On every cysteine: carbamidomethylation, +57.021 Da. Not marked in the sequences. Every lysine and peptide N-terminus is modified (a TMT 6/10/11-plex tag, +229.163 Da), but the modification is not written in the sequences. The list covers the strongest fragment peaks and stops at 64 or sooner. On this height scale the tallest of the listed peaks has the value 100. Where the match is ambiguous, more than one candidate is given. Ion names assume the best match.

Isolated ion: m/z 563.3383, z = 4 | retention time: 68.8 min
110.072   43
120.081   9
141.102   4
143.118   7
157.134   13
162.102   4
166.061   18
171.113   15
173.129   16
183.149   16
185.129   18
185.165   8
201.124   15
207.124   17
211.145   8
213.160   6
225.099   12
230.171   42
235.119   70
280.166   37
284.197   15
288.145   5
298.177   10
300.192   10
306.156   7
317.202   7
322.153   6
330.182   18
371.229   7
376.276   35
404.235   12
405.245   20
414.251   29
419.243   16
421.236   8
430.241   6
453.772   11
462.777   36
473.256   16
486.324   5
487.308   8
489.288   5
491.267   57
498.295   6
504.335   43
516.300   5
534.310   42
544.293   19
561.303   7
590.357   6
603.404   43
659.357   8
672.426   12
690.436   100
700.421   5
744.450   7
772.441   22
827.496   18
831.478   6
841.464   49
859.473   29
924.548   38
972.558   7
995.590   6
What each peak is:
* 376.276 = y1 +K
* 504.335 = y2 +Q
* 603.404 = y3 +V
* 690.436 = y4 +S
* 827.496 = y5 +H
* 414.251 = y5++
* 924.548 = y6 +P
* 462.777 = y6++
* 995.590 = y7 +A
* 498.295 = y7++
* 590.357 = y9++ +AL
* 317.202 = b1 +S
* 404.235 = b2 +S
* 491.267 = b3 +S
* 659.357 = b5 +AP
* 772.441 = b6 +L
* 859.473 = b7 +S
* 972.558 = b8 +L
* 486.324 = y2-H2O
* 487.308 = y2-NH3
* 672.426 = y4-H2O
* 405.245 = y5-H2O++
* 453.772 = y6-H2O++
* 489.288 = y7-H2O++
* 473.256 = b3-H2O
* 544.293 = b4-H2O
* 841.464 = b7-H2O
* 744.450 = a6
* 831.478 = a7
* 143.118 = int VA-CO
* 157.134 = int AL-CO
* 171.113 = int VA
* 173.129 = int LS-CO
* 183.149 = int PL-CO
* 185.129 = int AL
* 185.165 = int LV-CO
* 201.124 = int LS
* 207.124 = int PH-CO
* 211.145 = int PL
* 213.160 = int LV
* 225.099 = int HS
* 235.119 = int PH
* 280.166 = int PLS-H2O
* 284.197 = int LVA
* 298.177 = int PLS
* 300.192 = int SLV
* 306.156 = int APH
* 322.153 = int PHS
* 371.229 = int SLVA
* 419.243 = int LAPH
* 110.072 = immonium H
* 230.171 = intact tag
ID: SSSAPLSLVALAPHSVQK
How sure: almost certain, 99%
Could also be: none
Modifications: only the fixed ones
Chemical formula: C95[13C]8H174N24[15N]2O29
Calculated mass: 2249.3149 Da
Matched intensity: 89%
Bonds covered: 15 of 17
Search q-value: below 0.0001
Stretches of unproven order: A4-P5, A10-L11

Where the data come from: This one is from Mus musculus. Recorded for this sample: material: skeletal muscle. For digestion, trypsin was used. The instrument used was Q Exactive HF.